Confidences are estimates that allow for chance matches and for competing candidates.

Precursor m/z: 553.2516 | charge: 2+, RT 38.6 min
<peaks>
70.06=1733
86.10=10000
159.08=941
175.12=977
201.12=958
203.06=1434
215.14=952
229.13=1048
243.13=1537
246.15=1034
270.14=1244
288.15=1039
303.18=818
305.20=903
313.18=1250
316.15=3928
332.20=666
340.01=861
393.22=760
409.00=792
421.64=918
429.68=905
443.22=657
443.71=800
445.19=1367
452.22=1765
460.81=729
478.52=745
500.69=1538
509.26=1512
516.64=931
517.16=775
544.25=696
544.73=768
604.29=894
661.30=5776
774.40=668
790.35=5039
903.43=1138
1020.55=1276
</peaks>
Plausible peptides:
1. SDIEGWDAGR, firm, 99%
Mods: none
Calculated monoisotopic mass: 1104.4836 Da
Precursor error: +4.6 ppm
Explained intensity: 59%
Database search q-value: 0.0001
Taxon: Haloferax mediterranei
Neutral mass: 1104.489 Da
Order taken from the database: S1-D2, W6-D7, A8-G9
Peak labels: 175.12 = y1, 303.18 = y3, 604.29 = y5, 661.30 = y6, 790.35 = y7, 903.43 = y8, 452.22 = y8++, 316.15 = b3, 445.19 = b4, 443.22 = y8-H2O++, 443.71 = y8-NH3++, 544.73 = prec-NH3++, 215.14 = internal IE-CO, 243.13 = internal IE, 86.10 = imm L/I

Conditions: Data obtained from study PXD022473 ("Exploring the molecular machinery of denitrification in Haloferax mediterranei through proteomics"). Species: Haloferax mediterranei ATCC 33500. Sample conditions: strain: R-4 (ATCC 33500); material: membrane fraction (detergent micelles); genotype: wild type; treatment: anaerobic with 50 mM nitrate (denitrifying); time: 6 days anaerobic incubation; medium: 20% salt water with 0.5% yeast extract; extract: Triton X-100 solubilised membrane proteins; method: reversed-phase peptide LC, positive ESI QTOF, Auto MS/MS. Proteins were digested with trypsin. Peptides were fragmented with CID.